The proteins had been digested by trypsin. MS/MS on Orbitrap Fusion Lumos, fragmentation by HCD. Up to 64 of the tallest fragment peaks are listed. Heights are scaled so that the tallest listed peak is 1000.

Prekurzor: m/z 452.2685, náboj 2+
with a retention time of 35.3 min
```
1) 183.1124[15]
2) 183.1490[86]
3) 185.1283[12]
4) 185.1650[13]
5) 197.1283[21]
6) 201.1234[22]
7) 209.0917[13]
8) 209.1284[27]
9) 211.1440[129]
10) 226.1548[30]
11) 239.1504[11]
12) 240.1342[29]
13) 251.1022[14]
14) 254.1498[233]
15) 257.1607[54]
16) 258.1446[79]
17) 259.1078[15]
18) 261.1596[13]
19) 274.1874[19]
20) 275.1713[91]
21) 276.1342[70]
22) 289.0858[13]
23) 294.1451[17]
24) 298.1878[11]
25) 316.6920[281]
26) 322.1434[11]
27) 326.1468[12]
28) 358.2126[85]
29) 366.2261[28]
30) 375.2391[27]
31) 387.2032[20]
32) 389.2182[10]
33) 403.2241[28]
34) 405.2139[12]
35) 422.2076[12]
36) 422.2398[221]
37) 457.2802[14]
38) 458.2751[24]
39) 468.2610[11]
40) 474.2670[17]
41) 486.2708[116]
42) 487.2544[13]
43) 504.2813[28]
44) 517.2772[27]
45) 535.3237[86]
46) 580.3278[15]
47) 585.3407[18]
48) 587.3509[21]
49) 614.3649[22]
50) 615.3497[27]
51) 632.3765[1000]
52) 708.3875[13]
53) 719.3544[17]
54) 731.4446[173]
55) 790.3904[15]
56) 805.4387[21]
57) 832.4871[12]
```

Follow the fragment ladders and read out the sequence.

The neutral mass is 902.522 Da for the 2+ precursor at m/z 452.2685.

From a start of water plus a proton (19.018), the y ions read from the C-terminal end:
y2 275.1713: +256.1535 = perhaps K + Q (order unknown)
y3 422.2398: +147.0685 = F
y4 535.3237: +113.0839 = L/I
y5 632.3765: +97.0528 = P
y6 731.4446: +99.0681 = V
y7 832.4871: +101.0425 = T
From the final y ion to the full peptide (MH+): 71.04 = A

Putting the steps together: ATVPLF[gap 256.1535]. This is not a full sequence. Each L may be isoleucine.

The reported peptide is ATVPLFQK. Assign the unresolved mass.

QK accounts for the 256.1535 gap (calc. 256.154).
Its calculated mass is 902.523 Da, and the precursor gives 902.522.

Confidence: secure, 99%
Fragment matches:
m/z 275.17: y2
m/z 422.24: y3
m/z 535.32: y4
m/z 632.38: y5
m/z 316.69: y5^2
m/z 731.44: y6
m/z 366.23: y6^2
m/z 832.49: y7
m/z 257.16: y2-18
m/z 258.14: y2-17
m/z 405.21: y3-17
m/z 615.35: y5-17
m/z 254.15: b3-18
m/z 183.11: internal TV-18
m/z 183.15: internal PL-28
m/z 197.13: internal VP
m/z 201.12: internal TV
m/z 211.14: internal PL
m/z 261.16: internal LF
m/z 276.13: internal FQ
m/z 358.21: internal PLF
m/z 389.22: internal LFQ
m/z 457.28: internal VPLF
m/z 486.27: internal PLFQ
Further peaks fit a co-eluting peptide: LAAMPSWK [z=2] - b2 185.13, b4 387.20, y4 517.28, y6 719.35, y7 790.39